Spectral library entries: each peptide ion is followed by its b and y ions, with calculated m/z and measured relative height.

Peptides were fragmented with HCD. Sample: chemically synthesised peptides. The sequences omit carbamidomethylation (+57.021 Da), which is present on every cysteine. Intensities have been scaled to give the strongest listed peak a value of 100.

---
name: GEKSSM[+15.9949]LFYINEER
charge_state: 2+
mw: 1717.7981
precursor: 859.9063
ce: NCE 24
mz_array: [304.162,547.247,749.350,766.874,823.394,896.418,970.463,1083.547,1317.614,1404.646]
intensity_array: [33,67,33,100,67,33,100,67,33,67]
label: ["y2","y4","b7","y12²⁺","y6","b8","y7","y8","y10","y11"]

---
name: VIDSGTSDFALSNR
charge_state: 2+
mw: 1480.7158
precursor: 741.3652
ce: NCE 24
mz_array: [175.119,213.160,289.162,328.187,376.194,415.219,472.240,489.278,534.259,560.315,573.288,577.775,635.289,660.320,691.831,707.383,775.347,822.410,909.442,922.415,993.452,1010.490,1067.512,1106.536,1154.544,1269.571,1382.655]
intensity_array: [3,38,6,22,30,8,4,16,2,15,6,2,13,2,13,14,4,16,34,3,7,20,30,5,32,100,2]
label: ["y1","b2","y2","b3","y3","b4","b5","y4","y10²⁺","y5","b6","y11²⁺","y12²⁺","b7","y13²⁺","y6","b8","y7","y8","b9","b10","y9","y10","b11","y11","y12","y13"]

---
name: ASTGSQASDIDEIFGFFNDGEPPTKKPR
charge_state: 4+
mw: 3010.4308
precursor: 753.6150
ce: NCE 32
mz_array: [159.076,175.119,272.172,363.735,400.267,404.178,412.261,462.577,505.293,511.600,528.362,530.607,532.236,562.807,579.630,603.273,619.828,690.305,693.362,726.462,736.376,766.896,795.407,805.332,823.515,868.941,918.416,925.483,990.005,1009.579,1033.443,1047.518,1124.606,1161.574,1162.486,1205.090,1238.649,1275.570,1385.717]
intensity_array: [4,4,14,1,8,1,29,2,13,2,2,1,6,11,6,7,23,3,44,5,2,22,100,8,59,81,6,9,3,11,8,6,4,1,20,1,4,4,1]
label: ["b2","y1","y2","y6²⁺","y3","b5","y7²⁺","y12³⁺","y9²⁺","y13³⁺","y4","y14³⁺","b6","y10²⁺","y15³⁺","b7","y11²⁺","b8","y12²⁺","y6","y19³⁺","y13²⁺","y14²⁺","b9","y7","y15²⁺","b10","y16²⁺","y17²⁺","y9","b11","y18²⁺","y10","y20²⁺","b12","y21²⁺","y11","b13","y12"]

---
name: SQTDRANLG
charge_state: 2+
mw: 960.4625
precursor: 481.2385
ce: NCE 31
mz_array: [189.123,216.098,317.146,387.180,530.305,645.331,659.311,746.379,773.354]
intensity_array: [9,29,3,3,5,16,5,100,45]
label: ["y2","b2","b3","b7²⁺","y5","y6","b6","y7","b7"]

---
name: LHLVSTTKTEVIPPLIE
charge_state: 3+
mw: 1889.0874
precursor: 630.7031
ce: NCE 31
mz_array: [148.060,251.150,261.145,364.234,463.303,471.281,550.335,555.811,568.334,605.346,651.382,661.888,710.414,752.430,758.940,815.482,872.024,880.525,981.573,1110.615,1209.684,1322.768,1419.821]
intensity_array: [92,60,85,47,20,6,7,12,52,51,4,100,32,6,51,74,3,3,2,4,11,42,1]
label: ["y1","b2","y2","b3","b4","y4","b5","b10²⁺","y5","b11²⁺","b6","b12²⁺","b13²⁺","b7","b14²⁺","b15²⁺","b16²⁺","b8","b9","b10","b11","b12","b13"]

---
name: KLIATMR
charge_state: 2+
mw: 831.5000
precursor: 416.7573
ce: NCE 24
mz_array: [175.119,242.186,306.159,355.270,407.207,426.307,478.244,591.328,704.412]
intensity_array: [5,11,1,7,7,2,33,100,65]
label: ["y1","b2","y2","b3","y3","b4","y4","y5","y6"]

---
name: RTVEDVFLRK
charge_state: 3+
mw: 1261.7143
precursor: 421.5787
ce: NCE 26
mz_array: [147.113,208.653,243.637,258.156,282.187,301.151,303.214,331.721,357.224,389.235,416.298,453.756,486.267,558.812,563.366,601.294,662.435,700.362,777.462,847.431]
intensity_array: [2,1,2,2,20,2,4,26,16,5,31,1,13,5,71,100,7,23,7,2]
label: ["y1","y3²⁺","b4²⁺","b2","y4²⁺","b5²⁺","y2","y5²⁺","b3","y6²⁺","y3","y7²⁺","b4","b9²⁺","y4","b5","y5","b6","y6","b7"]

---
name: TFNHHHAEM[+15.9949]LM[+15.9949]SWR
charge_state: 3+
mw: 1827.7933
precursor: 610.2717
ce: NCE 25
mz_array: [487.715,561.233,596.766,665.295,733.824,790.846]
intensity_array: [33,100,67,67,33,100]
label: ["b8²⁺","b9²⁺","y9²⁺","y10²⁺","y11²⁺","y12²⁺"]

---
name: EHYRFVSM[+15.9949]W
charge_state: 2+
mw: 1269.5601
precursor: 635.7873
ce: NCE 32
mz_array: [205.097,267.109,352.133,367.174,416.709,430.172,460.225,533.742,571.266,586.273,733.342,832.410,841.403,919.442,1004.466,1066.477]
intensity_array: [72,100,28,13,12,14,30,13,23,39,20,70,20,42,87,45]
label: ["y1","b2","y2","b5²⁺","b6²⁺","b3","b7²⁺","b8²⁺","y8²⁺","b4","b5","b6","y6","b7","y7","b8"]

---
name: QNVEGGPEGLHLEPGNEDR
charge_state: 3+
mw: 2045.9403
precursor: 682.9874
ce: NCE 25
mz_array: [175.119,243.109,290.146,342.177,471.220,533.749,618.802,680.828,682.315,683.323,687.306,731.850,760.360,788.871,816.348,853.392,902.927,929.432,959.948,1066.491]
intensity_array: [3,10,2,6,3,5,10,2,4,25,18,21,27,100,8,68,30,6,6,4]
label: ["y1","b2","y2","b3","b4","y9²⁺","y11²⁺","b13²⁺","b7","y12²⁺","y6","y13²⁺","y14²⁺","y15²⁺","y7","y16²⁺","y17²⁺","y8","y18²⁺","y9"]

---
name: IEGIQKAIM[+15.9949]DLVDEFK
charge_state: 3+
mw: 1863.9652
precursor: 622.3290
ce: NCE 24
mz_array: [147.113,243.134,294.181,300.155,413.239,423.224,500.778,506.736,538.251,558.292,614.834,637.319,662.844,726.874,740.430,750.403,783.416,811.927,853.514,865.430,876.448,1012.466,1196.587]
intensity_array: [1,39,5,5,2,2,2,2,3,4,2,7,3,11,2,2,3,100,1,4,27,2,1]
label: ["y1","b2","y2","b3","b4","y3","b9²⁺","y8²⁺","y4","b10²⁺","b11²⁺","y5","y11²⁺","y12²⁺","b7","y6","y13²⁺","y14²⁺","b8","y7","y15²⁺","y8","y10"]

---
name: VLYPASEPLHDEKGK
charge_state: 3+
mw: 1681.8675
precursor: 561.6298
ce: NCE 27
mz_array: [204.134,213.160,376.223,461.272,462.251,570.288,605.807,654.333,713.358,735.865,792.407,923.495,1139.569]
intensity_array: [2,29,7,2,1,5,10,100,2,53,4,9,2]
label: ["y2","b2","b3","y4","y8²⁺","y10²⁺","y11²⁺","y12²⁺","y6","y13²⁺","y14²⁺","y8","y10"]